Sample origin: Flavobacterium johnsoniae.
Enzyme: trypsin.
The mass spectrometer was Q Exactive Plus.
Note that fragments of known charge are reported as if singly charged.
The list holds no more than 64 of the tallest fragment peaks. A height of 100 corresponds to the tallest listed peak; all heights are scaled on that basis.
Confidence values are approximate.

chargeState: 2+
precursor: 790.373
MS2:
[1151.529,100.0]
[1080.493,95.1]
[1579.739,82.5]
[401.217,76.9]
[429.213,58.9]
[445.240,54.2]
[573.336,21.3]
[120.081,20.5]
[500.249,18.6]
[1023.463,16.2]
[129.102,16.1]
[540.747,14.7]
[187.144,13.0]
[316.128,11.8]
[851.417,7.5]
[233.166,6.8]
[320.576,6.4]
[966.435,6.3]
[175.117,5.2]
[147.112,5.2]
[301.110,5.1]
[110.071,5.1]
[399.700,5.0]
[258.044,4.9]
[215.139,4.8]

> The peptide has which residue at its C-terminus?
Lysine, K.

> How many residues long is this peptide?
15 residues long.

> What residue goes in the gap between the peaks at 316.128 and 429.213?
Between the peaks lies a gap of 113.085, matching leucine or isoleucine (L/I), for which the residue mass is 113.084.

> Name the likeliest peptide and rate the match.
  (pyro)-QGFIAGGDYDKPNSK | almost certain, 99%

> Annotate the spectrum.
147.112 [y1], 445.240 [y4], 573.336 [y5], 851.417 [y7], 1023.463 [y9], 1080.493 [y10], 540.747 [y10^2], 1151.529 [y11], 316.128 [b3], 429.213 [b4], 500.249 [b5], 129.102 [y1-H2O], 401.217 [a4], 1579.739 [parent], 120.081 [imm(F)]